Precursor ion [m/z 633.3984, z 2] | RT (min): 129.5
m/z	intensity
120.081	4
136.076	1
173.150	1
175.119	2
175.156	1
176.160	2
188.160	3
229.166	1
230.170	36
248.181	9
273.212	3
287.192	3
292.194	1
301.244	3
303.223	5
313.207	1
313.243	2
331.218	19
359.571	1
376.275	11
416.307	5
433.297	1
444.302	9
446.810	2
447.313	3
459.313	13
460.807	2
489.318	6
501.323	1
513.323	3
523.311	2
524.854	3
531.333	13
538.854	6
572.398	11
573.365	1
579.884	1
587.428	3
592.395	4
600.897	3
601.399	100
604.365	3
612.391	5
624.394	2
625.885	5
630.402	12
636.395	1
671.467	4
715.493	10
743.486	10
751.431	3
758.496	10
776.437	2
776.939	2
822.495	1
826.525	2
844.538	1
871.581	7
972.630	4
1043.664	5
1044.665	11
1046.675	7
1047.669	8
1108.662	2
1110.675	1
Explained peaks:
- cleaved tag, 230.170
- a1, 303.223
- b1, 331.218
- y1, 376.275
- a2, 416.307
- b2, 444.302
- y2-CH4SO, 459.313
- b3-H2O, 513.323
- y2, 523.311
- b3, 531.333
- y3-CH4SO, 572.398
- prec-CH4SO++, 601.399
- b4-H2O, 612.391
- prec-H2O++, 624.394
- b4, 630.402
- y3, 636.395
- y4-CH4SO, 671.467
- a5, 715.493
- b5, 743.486
- y5-CH4SO, 758.496
- y5, 822.495
- b6-CH4SO, 826.525
- y6-CH4SO, 871.581
ID: (tmt)-TISVIM(ox)K(tmt) (firm, 99%)
PTMs: a TMT 6/10/11-plex tag on the N-terminus, oxidation on M6 and a TMT 6/10/11-plex tag on K7
Molecular formula: C51[13C]8H106N10[15N]2O15S
Calculated monoisotopic mass: 1264.7830 Da
Share of listed intensity explained: 69%
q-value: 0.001
From protein: Sulfide:quinone oxidoreductase, mitochondrial (SQOR, Q9Y6N5)
Position in protein: 359-365
Organism: Homo sapiens
Order not shown by the fragments: none

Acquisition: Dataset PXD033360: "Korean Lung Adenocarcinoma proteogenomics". organism=Homo sapiens. Experimental condition: material: lung tissue; clinical group: never-smoker lung adenocarcinoma without EGFR or ALK alteration; extract: tryptic peptides, high-pH reversed-phase fraction, global proteome; fraction: 21. For digestion, trypsin was used. The measurements used Q Exactive as the mass spectrometer and HCD for fragmentation.